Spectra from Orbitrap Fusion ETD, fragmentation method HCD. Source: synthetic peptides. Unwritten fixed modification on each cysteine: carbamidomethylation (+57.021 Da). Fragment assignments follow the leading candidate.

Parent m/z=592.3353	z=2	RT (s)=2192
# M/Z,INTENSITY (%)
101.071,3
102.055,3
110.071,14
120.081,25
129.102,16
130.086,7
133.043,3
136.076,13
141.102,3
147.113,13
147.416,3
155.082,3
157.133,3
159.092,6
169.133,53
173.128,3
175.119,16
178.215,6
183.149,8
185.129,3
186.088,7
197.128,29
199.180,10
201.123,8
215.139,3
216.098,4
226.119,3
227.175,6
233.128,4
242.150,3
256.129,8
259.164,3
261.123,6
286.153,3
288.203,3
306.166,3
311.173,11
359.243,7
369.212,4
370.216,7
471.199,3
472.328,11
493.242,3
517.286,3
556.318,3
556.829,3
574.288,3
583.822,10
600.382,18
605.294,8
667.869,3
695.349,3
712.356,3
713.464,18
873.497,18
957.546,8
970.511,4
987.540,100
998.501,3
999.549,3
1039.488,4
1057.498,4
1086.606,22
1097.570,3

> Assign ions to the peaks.
175.119: y1 | 288.203: y2 | 359.243: y3 | 472.328: y4 | 600.382: y5 | 713.464: y6 | 873.497: y7 | 987.540: y8 | 1086.606: y9 | 197.128: b2 | 311.173: b3 | 471.199: b4 | 970.511: y8-17 | 169.133: a2 | 583.822: precursor-17^2 | 157.133: int(IA-28) | 185.129: int(IA) | 242.150: int(LQ) | 101.071: Q immonium | 133.043: C(cam) immonium

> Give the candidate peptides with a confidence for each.
PVNCLQIALR
Est. probability: 99%
Could also be: none